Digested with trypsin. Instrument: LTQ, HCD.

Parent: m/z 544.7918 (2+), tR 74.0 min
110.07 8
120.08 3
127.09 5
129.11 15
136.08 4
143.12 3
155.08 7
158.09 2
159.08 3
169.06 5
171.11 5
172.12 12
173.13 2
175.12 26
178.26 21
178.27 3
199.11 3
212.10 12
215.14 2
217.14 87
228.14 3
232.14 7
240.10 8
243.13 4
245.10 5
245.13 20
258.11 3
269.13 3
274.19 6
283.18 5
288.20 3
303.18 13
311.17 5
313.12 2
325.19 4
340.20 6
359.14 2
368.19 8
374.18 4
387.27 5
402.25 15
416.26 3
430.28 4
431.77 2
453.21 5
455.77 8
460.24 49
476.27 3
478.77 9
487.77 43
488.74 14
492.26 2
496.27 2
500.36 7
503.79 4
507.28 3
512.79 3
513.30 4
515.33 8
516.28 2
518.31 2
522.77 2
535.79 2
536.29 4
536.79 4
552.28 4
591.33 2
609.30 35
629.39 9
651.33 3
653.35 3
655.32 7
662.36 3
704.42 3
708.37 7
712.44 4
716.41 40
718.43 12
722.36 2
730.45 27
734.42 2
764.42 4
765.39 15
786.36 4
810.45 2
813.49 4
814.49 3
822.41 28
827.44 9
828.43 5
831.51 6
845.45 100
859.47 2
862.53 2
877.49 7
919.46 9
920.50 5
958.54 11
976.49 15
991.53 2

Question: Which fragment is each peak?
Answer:
175.12,y1
274.19,y2
387.27,y3
500.36,y4
730.45,y6
877.49,y7
487.77,y8(2+)
516.28,y9(2+)
212.10,b3
359.14,b4
158.09,y1-17
712.44,y6-18
859.47,y7-18
455.77,y8-64(2+)
478.77,y8-18(2+)
507.28,y9-18(2+)
512.79,p-64(2+)
535.79,p-18(2+)

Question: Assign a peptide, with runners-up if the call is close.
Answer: {"GGPM[+15.9949]TELIVR": 0.99}
Likely interfering peptide: IGPGGVGVYDR (2+, m/z 545.29): b2 171.11, b4 325.19, y3 453.21, y4 552.28, y5 609.30, y6 708.37, y7 765.39, y8 822.41, y9 919.46, y10 976.49